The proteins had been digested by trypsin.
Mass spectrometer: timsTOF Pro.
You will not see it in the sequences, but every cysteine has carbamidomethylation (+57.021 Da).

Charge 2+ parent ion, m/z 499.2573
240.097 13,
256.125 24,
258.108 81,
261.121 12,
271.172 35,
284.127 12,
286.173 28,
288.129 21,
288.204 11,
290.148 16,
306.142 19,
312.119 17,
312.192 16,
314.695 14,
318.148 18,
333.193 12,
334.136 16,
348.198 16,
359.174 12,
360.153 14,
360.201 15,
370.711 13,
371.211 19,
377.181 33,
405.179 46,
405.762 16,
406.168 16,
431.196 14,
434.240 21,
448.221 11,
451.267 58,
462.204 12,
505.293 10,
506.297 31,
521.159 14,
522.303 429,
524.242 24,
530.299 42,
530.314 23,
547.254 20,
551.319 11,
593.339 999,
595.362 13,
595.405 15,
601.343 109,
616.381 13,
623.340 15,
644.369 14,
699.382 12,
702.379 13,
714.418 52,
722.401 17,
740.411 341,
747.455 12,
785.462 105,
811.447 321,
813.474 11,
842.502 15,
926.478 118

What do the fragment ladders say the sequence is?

From precursor m/z 499.2573 and charge 2+, the neutral mass comes to 996.500 Da.

y series read C-terminus first; origin at water plus a proton (19.018):
y2 288.204: +269.186 = a gap, perhaps L/I + R
y3 451.267: +163.063 = Y
y4 522.303: +71.036 = A
y5 593.339: +71.036 = A
y6 740.411: +147.072 = F
y7 811.447: +71.036 = A
y8 926.478: +115.031 = D
Intact peptide (MH+) less the final y ion: 71.03 = A

For the b series, read from the N-terminus and start from a proton (1.007):
b(n) 258.108: +257.101 = a gap, perhaps A + W, or C(+57.02) + P, or E + Q
b(n) 405.179: +147.071 = F
b(n) 547.254: +142.075 = a mass that would fit A + A
Whole peptide (MH+, less water) minus the last b ion: 432.24 = an unassigned stretch

Reading, N- to C-terminus: ADAFAAY<gap 269.186> (unresolved stretches are given as masses).

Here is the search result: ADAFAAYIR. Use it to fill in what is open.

IR accounts for the 269.186 gap (calc. 269.185).
Whole peptide: calculated 996.503 Da, measured 996.500.

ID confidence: 99%
Annotated peaks: {"b_3-H2O+": 240.10, "b_3+": 258.11, "y_2-NH3+": 271.17, "y_2+": 288.20, "y_6++": 370.71, "a_4+": 377.18, "b_4+": 405.18, "y_3-NH3+": 434.24, "y_3+": 451.27, "y_4+": 522.30, "b_6+": 547.25, "y_5+": 593.34, "y_6+": 740.41, "y_7+": 811.45, "y_8+": 926.48}